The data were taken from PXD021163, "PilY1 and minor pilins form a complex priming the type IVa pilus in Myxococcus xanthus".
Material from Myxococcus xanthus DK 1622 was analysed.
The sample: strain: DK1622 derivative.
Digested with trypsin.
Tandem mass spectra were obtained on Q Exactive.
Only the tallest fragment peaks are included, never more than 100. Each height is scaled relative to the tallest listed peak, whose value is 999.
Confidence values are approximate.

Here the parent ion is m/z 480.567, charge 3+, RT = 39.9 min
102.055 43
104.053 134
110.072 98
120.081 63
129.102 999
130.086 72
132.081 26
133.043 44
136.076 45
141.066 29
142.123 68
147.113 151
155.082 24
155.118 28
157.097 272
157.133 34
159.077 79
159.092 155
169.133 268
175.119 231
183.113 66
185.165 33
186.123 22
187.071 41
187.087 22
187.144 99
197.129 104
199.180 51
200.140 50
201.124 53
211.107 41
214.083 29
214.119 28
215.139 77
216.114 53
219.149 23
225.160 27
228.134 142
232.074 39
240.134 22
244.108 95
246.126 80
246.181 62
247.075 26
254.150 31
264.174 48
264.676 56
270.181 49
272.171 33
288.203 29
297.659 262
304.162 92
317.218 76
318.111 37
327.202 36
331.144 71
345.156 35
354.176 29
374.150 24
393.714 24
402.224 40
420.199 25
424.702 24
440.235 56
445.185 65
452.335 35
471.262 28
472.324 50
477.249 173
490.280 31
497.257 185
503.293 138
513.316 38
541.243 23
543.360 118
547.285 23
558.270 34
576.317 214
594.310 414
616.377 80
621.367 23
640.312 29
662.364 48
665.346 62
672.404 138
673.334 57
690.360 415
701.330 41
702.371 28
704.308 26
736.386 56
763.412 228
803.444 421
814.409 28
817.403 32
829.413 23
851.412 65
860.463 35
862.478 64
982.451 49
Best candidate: ITGWMDAAPGGAHR (99%)
Calculated mass: 1438.6776 Da; Share of listed intensity explained: 25%; Source protein: Uncharacterized protein (MXAN_1120, Q1DD93); Location: 468-481
What each peak is:
175.119  y1
440.235  y4
497.257  y5
594.310  y6
297.659  y6(2+)
665.346  y7
736.386  y8
851.412  y9
982.451  y10
215.139  b2
704.308  b6
197.129  b2-18
254.150  b3-18
187.144  a2
240.134  AAP internal
318.111  MDA internal
345.156  TGW internal
420.199  PGGAH internal
104.053  M immonium
110.072  H immonium
159.092  W immonium
Likely interfering peptide: GVLNVC[+57.0215]AVK (2+), giving y1 147.113, b2 157.097, y2 246.181, b3 270.181, y3 317.218, y4 477.249, y5 576.317, y6 690.360, y7 803.444